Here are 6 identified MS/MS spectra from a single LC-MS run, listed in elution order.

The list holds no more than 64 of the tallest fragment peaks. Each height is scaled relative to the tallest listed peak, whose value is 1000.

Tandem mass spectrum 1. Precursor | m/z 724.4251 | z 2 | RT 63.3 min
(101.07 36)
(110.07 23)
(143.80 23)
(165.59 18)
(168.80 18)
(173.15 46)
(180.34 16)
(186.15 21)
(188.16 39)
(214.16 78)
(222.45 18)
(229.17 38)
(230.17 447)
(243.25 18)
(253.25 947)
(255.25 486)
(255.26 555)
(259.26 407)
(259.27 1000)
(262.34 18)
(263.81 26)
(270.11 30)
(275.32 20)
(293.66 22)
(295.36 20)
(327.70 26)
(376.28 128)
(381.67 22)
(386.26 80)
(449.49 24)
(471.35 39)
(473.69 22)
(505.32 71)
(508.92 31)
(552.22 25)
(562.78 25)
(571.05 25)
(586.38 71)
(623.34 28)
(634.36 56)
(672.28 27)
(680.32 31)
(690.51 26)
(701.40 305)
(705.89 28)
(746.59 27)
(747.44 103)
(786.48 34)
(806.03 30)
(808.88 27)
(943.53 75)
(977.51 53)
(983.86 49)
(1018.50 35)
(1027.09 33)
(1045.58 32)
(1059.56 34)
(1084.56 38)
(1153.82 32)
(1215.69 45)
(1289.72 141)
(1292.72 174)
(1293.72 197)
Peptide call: LK(tmt)DDLEEK(tmt) - very likely
PTMs: a TMT 6/10/11-plex tag on K2 and a TMT 6/10/11-plex tag on K8; Matched intensity: 20%; From protein: Tropomyosin (MGAL_10B038529, A0A8B6F9E9); Residues whose order the peaks leave open: L1-K2
Fragment matches:
(101.07 36) [?]
(110.07 23) [?]
(143.80 23) [?]
(165.59 18) [?]
(168.80 18) [?]
(173.15 46) [?]
(180.34 16) [?]
(186.15 21) [?]
(188.16 39) [?]
(214.16 78) [?]
(222.45 18) [?]
(229.17 38) [?]
(230.17 447) [whole tag]
(243.25 18) [?]
(253.25 947) [?]
(255.25 486) [?]
(255.26 555) [?]
(259.26 407) [?]
(259.27 1000) [?]
(262.34 18) [?]
(263.81 26) [?]
(270.11 30) [?]
(275.32 20) [?]
(293.66 22) [?]
(295.36 20) [?]
(327.70 26) [?]
(376.28 128) [y1]
(381.67 22) [?]
(386.26 80) [?]
(449.49 24) [?]
(471.35 39) [b2]
(473.69 22) [?]
(505.32 71) [y2]
(508.92 31) [?]
(552.22 25) [?]
(562.78 25) [?]
(571.05 25) [?]
(586.38 71) [b3]
(623.34 28) [?]
(634.36 56) [y3]
(672.28 27) [?]
(680.32 31) [?]
(690.51 26) [?]
(701.40 305) [b4]
(705.89 28) [?]
(746.59 27) [?]
(747.44 103) [y4]
(786.48 34) [?]
(806.03 30) [?]
(808.88 27) [?]
(943.53 75) [b6]
(977.51 53) [y6]
(983.86 49) [?]
(1018.50 35) [?]
(1027.09 33) [?]
(1045.58 32) [?]
(1059.56 34) [?]
(1084.56 38) [?]
(1153.82 32) [?]
(1215.69 45) [?]
(1289.72 141) [?]
(1292.72 174) [?]
(1293.72 197) [?]

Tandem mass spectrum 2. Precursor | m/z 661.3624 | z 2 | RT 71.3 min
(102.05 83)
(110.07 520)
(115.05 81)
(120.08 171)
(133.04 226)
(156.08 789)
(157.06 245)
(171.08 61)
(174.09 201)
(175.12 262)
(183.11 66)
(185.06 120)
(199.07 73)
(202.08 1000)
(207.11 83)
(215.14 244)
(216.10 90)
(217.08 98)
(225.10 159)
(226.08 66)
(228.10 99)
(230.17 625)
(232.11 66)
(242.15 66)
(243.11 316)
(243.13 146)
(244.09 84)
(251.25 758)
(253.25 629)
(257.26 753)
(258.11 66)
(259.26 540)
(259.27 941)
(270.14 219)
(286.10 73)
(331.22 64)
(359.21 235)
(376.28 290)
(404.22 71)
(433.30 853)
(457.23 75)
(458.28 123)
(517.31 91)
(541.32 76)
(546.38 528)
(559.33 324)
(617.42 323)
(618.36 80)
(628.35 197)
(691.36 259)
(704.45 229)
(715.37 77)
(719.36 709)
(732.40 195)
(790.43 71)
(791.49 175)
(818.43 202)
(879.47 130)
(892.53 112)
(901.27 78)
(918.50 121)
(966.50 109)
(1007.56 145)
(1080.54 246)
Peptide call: SNIDTSSALGK(tmt) - near certain
PTMs: a TMT 6/10/11-plex tag on K11; Matched intensity: 29%; From protein: Dynactin 2 (MGAL_10B003874, A0A8B6GFK9); Residues whose order the peaks leave open: S1-N2
Fragment matches:
(102.05 83) [?]
(110.07 520) [?]
(115.05 81) [?]
(120.08 171) [?]
(133.04 226) [?]
(156.08 789) [?]
(157.06 245) [?]
(171.08 61) [?]
(174.09 201) [a2]
(175.12 262) [?]
(183.11 66) [?]
(185.06 120) [b2-NH3]
(199.07 73) [?]
(202.08 1000) [b2]
(207.11 83) [?]
(215.14 244) [?]
(216.10 90) [?]
(217.08 98) [?]
(225.10 159) [?]
(226.08 66) [?]
(228.10 99) [?]
(230.17 625) [whole tag]
(232.11 66) [?]
(242.15 66) [internal ALG]
(243.11 316) [?]
(243.13 146) [?]
(244.09 84) [?]
(251.25 758) [?]
(253.25 629) [?]
(257.26 753) [?]
(258.11 66) [?]
(259.26 540) [?]
(259.27 941) [?]
(270.14 219) [?]
(286.10 73) [?]
(331.22 64) [?]
(359.21 235) [?]
(376.28 290) [y1]
(404.22 71) [?]
(433.30 853) [y2]
(457.23 75) [?]
(458.28 123) [?]
(517.31 91) [?]
(541.32 76) [?]
(546.38 528) [y3]
(559.33 324) [?]
(617.42 323) [y4]
(618.36 80) [?]
(628.35 197) [?]
(691.36 259) [?]
(704.45 229) [y5]
(715.37 77) [?]
(719.36 709) [?]
(732.40 195) [?]
(790.43 71) [?]
(791.49 175) [y6]
(818.43 202) [?]
(879.47 130) [?]
(892.53 112) [y7]
(901.27 78) [?]
(918.50 121) [?]
(966.50 109) [?]
(1007.56 145) [y8]
(1080.54 246) [?]

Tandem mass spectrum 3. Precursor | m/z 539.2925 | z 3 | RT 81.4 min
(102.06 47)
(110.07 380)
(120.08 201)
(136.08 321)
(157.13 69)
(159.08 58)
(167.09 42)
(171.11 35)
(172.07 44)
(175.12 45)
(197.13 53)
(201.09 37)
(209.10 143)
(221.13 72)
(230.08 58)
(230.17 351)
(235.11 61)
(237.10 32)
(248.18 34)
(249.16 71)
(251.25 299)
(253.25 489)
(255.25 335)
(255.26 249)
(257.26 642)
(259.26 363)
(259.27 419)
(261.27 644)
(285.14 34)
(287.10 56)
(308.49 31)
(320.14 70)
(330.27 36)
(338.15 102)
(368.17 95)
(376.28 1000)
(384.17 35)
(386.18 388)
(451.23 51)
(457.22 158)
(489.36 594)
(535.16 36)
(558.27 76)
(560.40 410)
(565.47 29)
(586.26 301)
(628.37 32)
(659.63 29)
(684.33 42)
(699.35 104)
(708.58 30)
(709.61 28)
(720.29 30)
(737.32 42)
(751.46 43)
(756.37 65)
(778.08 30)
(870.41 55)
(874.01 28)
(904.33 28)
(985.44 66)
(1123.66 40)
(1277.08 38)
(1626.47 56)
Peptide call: TFHAELGNDAALK(tmt) - near certain
PTMs: a TMT 6/10/11-plex tag on K13; Matched intensity: 47%; From protein: Tyrosine-protein kinase (MGAL_10B023883, A0A8B6DJV8); Residues whose order the peaks leave open: T1-H3
Fragment matches:
(102.06 47) [imm. E]
(110.07 380) [imm. H]
(120.08 201) [imm. F]
(136.08 321) [?]
(157.13 69) [?]
(159.08 58) [?]
(167.09 42) [?]
(171.11 35) [?]
(172.07 44) [?]
(175.12 45) [?]
(197.13 53) [?]
(201.09 37) [?]
(209.10 143) [?]
(221.13 72) [a2]
(230.08 58) [?]
(230.17 351) [whole tag]
(235.11 61) [?]
(237.10 32) [?]
(248.18 34) [?]
(249.16 71) [?]
(251.25 299) [?]
(253.25 489) [?]
(255.25 335) [?]
(255.26 249) [?]
(257.26 642) [?]
(259.26 363) [?]
(259.27 419) [?]
(261.27 644) [?]
(285.14 34) [?]
(287.10 56) [internal GND]
(308.49 31) [?]
(320.14 70) [internal HAE-H2O]
(330.27 36) [?]
(338.15 102) [internal HAE]
(368.17 95) [b3-H2O]
(376.28 1000) [y1]
(384.17 35) [?]
(386.18 388) [b3]
(451.23 51) [internal HAEL]
(457.22 158) [b4]
(489.36 594) [y2]
(535.16 36) [?]
(558.27 76) [a5]
(560.40 410) [y3]
(565.47 29) [?]
(586.26 301) [b5]
(628.37 32) [?]
(659.63 29) [?]
(684.33 42) [?]
(699.35 104) [b6]
(708.58 30) [?]
(709.61 28) [?]
(720.29 30) [?]
(737.32 42) [?]
(751.46 43) [?]
(756.37 65) [b7]
(778.08 30) [?]
(870.41 55) [b8]
(874.01 28) [?]
(904.33 28) [?]
(985.44 66) [b9]
(1123.66 40) [?]
(1277.08 38) [?]
(1626.47 56) [?]

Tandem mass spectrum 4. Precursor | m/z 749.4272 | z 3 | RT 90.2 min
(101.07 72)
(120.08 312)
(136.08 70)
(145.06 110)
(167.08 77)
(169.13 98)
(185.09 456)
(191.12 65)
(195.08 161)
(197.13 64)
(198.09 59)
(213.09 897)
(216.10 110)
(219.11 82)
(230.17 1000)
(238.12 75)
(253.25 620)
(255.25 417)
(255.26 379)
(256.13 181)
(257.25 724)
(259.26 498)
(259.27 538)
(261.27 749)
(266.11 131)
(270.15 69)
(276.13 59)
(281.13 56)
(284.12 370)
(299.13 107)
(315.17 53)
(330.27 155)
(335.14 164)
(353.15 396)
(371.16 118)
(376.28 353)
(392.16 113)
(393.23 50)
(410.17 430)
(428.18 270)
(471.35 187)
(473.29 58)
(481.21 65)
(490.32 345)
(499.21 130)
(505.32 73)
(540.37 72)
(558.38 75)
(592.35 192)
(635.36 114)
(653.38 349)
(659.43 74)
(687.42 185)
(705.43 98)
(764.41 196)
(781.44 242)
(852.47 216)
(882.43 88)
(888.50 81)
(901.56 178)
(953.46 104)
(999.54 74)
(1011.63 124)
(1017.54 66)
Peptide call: K(tmt)LSESNEQISPVLSEK(tmt) - very likely
PTMs: a TMT 6/10/11-plex tag on K1 and a TMT 6/10/11-plex tag on K16; Matched intensity: 21%; From protein: Transaldolase (MGAL_10B014335, A0A8B6FQW6); Residues whose order the peaks leave open: K1-L2, S5-N6, Q8-S10, P11-V12
Fragment matches:
(101.07 72) [imm. Q]
(120.08 312) [?]
(136.08 70) [?]
(145.06 110) [?]
(167.08 77) [?]
(169.13 98) [?]
(185.09 456) [?]
(191.12 65) [?]
(195.08 161) [?]
(197.13 64) [?]
(198.09 59) [?]
(213.09 897) [?]
(216.10 110) [?]
(219.11 82) [?]
(230.17 1000) [whole tag]
(238.12 75) [?]
(253.25 620) [?]
(255.25 417) [?]
(255.26 379) [?]
(256.13 181) [?]
(257.25 724) [?]
(259.26 498) [?]
(259.27 538) [?]
(261.27 749) [?]
(266.11 131) [?]
(270.15 69) [?]
(276.13 59) [?]
(281.13 56) [?]
(284.12 370) [?]
(299.13 107) [?]
(315.17 53) [?]
(330.27 155) [a1]
(335.14 164) [?]
(353.15 396) [?]
(371.16 118) [?]
(376.28 353) [y1]
(392.16 113) [?]
(393.23 50) [?]
(410.17 430) [?]
(428.18 270) [?]
(471.35 187) [b2]
(473.29 58) [?]
(481.21 65) [?]
(490.32 345) [?]
(499.21 130) [?]
(505.32 73) [y2]
(540.37 72) [b3-H2O]
(558.38 75) [b3]
(592.35 192) [y3]
(635.36 114) [?]
(653.38 349) [?]
(659.43 74) [a4]
(687.42 185) [b4]
(705.43 98) [y4]
(764.41 196) [?]
(781.44 242) [?]
(852.47 216) [?]
(882.43 88) [?]
(888.50 81) [b6]
(901.56 178) [y6]
(953.46 104) [?]
(999.54 74) [b7-H2O]
(1011.63 124) [?]
(1017.54 66) [b7]

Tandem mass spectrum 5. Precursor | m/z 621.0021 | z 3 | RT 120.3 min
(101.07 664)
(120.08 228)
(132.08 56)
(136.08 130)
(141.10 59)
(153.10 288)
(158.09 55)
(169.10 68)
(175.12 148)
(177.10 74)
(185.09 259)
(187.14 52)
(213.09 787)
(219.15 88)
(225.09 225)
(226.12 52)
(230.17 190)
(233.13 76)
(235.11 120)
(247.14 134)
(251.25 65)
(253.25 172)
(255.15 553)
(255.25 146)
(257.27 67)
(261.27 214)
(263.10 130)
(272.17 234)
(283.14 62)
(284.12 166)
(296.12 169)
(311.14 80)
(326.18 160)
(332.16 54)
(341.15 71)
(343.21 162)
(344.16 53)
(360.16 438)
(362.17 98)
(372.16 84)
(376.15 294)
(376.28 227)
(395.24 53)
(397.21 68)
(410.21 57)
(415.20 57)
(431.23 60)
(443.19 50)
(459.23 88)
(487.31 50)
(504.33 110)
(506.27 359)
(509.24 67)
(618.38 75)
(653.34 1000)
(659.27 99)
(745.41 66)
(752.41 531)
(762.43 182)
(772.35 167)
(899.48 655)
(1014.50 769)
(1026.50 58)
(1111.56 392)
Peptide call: LPDAPYDITIGSNQK(tmt) - very likely
PTMs: a TMT 6/10/11-plex tag on K15; Matched intensity: 15%; From protein: Uncharacterized protein (MGAL_10B014376, A0A8B6HNV5); Residues whose order the peaks leave open: L1-A4, P5-D7, I8-I10, G11-S12
Fragment matches:
(101.07 664) [imm. Q]
(120.08 228) [?]
(132.08 56) [?]
(136.08 130) [imm. Y]
(141.10 59) [?]
(153.10 288) [?]
(158.09 55) [?]
(169.10 68) [?]
(175.12 148) [?]
(177.10 74) [?]
(185.09 259) [?]
(187.14 52) [?]
(213.09 787) [?]
(219.15 88) [?]
(225.09 225) [?]
(226.12 52) [?]
(230.17 190) [whole tag]
(233.13 76) [?]
(235.11 120) [?]
(247.14 134) [?]
(251.25 65) [?]
(253.25 172) [?]
(255.15 553) [?]
(255.25 146) [?]
(257.27 67) [?]
(261.27 214) [?]
(263.10 130) [?]
(272.17 234) [?]
(283.14 62) [?]
(284.12 166) [?]
(296.12 169) [?]
(311.14 80) [?]
(326.18 160) [?]
(332.16 54) [?]
(341.15 71) [?]
(343.21 162) [?]
(344.16 53) [?]
(360.16 438) [?]
(362.17 98) [?]
(372.16 84) [?]
(376.15 294) [?]
(376.28 227) [y1]
(395.24 53) [?]
(397.21 68) [b4]
(410.21 57) [?]
(415.20 57) [?]
(431.23 60) [?]
(443.19 50) [?]
(459.23 88) [?]
(487.31 50) [y2-NH3]
(504.33 110) [y2]
(506.27 359) [?]
(509.24 67) [?]
(618.38 75) [y3]
(653.34 1000) [?]
(659.27 99) [?]
(745.41 66) [y5-NH3]
(752.41 531) [?]
(762.43 182) [y5]
(772.35 167) [b7]
(899.48 655) [?]
(1014.50 769) [?]
(1026.50 58) [?]
(1111.56 392) [?]

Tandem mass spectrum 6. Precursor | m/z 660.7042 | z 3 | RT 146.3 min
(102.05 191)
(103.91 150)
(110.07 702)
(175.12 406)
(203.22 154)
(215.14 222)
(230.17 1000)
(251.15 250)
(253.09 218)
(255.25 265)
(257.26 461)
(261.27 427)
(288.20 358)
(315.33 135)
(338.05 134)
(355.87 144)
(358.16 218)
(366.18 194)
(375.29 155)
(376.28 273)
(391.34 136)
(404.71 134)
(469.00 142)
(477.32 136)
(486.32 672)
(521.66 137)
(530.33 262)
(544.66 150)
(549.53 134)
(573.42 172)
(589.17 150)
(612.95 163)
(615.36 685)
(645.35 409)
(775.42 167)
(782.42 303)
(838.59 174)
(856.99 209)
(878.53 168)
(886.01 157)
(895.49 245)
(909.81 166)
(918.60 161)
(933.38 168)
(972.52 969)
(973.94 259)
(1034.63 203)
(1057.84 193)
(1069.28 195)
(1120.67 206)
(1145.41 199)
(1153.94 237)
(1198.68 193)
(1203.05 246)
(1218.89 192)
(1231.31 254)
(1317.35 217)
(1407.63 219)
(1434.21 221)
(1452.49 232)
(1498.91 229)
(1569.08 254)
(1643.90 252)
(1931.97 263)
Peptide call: K(tmt)QELEDILHDLELR - near certain
PTMs: a TMT 6/10/11-plex tag on K1; Matched intensity: 41%; From protein: Myosin heavy chain (MGAL_10B062845, A0A8B6EPW8); Residues whose order the peaks leave open: K1-Q2, L4-D6, L11-E12
Fragment matches:
(102.05 191) [imm. E]
(103.91 150) [?]
(110.07 702) [imm. H]
(175.12 406) [y1]
(203.22 154) [?]
(215.14 222) [?]
(230.17 1000) [whole tag]
(251.15 250) [?]
(253.09 218) [?]
(255.25 265) [?]
(257.26 461) [?]
(261.27 427) [?]
(288.20 358) [y2]
(315.33 135) [?]
(338.05 134) [?]
(355.87 144) [?]
(358.16 218) [internal LED]
(366.18 194) [internal LHD]
(375.29 155) [?]
(376.28 273) [?]
(391.34 136) [?]
(404.71 134) [?]
(469.00 142) [?]
(477.32 136) [?]
(486.32 672) [b2]
(521.66 137) [?]
(530.33 262) [y4]
(544.66 150) [?]
(549.53 134) [?]
(573.42 172) [?]
(589.17 150) [?]
(612.95 163) [?]
(615.36 685) [b3]
(645.35 409) [y5]
(775.42 167) [?]
(782.42 303) [y6]
(838.59 174) [?]
(856.99 209) [?]
(878.53 168) [?]
(886.01 157) [?]
(895.49 245) [y7]
(909.81 166) [?]
(918.60 161) [?]
(933.38 168) [?]
(972.52 969) [b6]
(973.94 259) [?]
(1034.63 203) [?]
(1057.84 193) [?]
(1069.28 195) [?]
(1120.67 206) [?]
(1145.41 199) [?]
(1153.94 237) [?]
(1198.68 193) [b8]
(1203.05 246) [?]
(1218.89 192) [?]
(1231.31 254) [?]
(1317.35 217) [?]
(1407.63 219) [?]
(1434.21 221) [?]
(1452.49 232) [?]
(1498.91 229) [?]
(1569.08 254) [?]
(1643.90 252) [?]
(1931.97 263) [?]

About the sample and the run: The sample comes from Mytilus galloprovincialis. Recorded for this sample: run type: fraction series; material: hemocytes; tmt mix: 5 control and 5 Vibrio splendidus infected pools; fraction: high pH fraction 3. Digestion enzyme: trypsin. MS instrument: LTQ Orbitrap Elite.